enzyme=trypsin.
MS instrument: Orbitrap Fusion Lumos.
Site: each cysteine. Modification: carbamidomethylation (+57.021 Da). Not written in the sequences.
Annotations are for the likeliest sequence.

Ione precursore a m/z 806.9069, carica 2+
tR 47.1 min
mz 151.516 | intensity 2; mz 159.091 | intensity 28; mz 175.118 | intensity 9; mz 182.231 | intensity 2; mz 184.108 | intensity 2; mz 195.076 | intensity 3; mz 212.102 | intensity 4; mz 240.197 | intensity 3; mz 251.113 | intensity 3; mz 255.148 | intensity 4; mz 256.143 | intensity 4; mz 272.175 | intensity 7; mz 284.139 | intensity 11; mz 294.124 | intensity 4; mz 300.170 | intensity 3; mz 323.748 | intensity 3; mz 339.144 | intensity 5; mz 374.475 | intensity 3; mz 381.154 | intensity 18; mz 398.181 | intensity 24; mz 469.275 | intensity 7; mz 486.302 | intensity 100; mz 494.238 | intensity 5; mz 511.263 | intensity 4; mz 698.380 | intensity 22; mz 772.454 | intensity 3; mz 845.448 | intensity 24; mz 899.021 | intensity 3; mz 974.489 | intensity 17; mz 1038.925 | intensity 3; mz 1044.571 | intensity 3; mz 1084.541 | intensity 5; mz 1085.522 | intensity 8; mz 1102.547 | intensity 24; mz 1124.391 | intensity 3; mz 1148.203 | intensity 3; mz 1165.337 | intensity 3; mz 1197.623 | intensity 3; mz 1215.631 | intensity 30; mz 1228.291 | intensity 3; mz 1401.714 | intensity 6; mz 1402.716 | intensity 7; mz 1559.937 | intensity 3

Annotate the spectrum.
y1 175.118
y4 486.302
y6 698.380
y7 845.448
y8 974.489
y9 1102.547
y10 1215.631
y11 1401.714
b2 212.102
b3 398.181
b4 511.263
y4-NH3 469.275
y9-H2O 1084.541
y9-NH3 1085.522
y10-H2O 1197.623
b2-NH3 195.076
b3-NH3 381.154
b4-NH3 494.238
a2 184.108
PW-CO internal 256.143
WL-CO internal 272.175
PW internal 284.139
WL internal 300.170
imm(W) 159.091
y11 isotope 1402.716

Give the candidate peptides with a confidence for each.
1. NPWLQEFPDPITR (confidence 0.99)

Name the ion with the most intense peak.
m/z 486.302 = y4; the last 4 residues (PITR), charge 1+.

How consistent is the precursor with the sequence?
That is an error of -3.3 ppm, since the calculated m/z is 806.9095.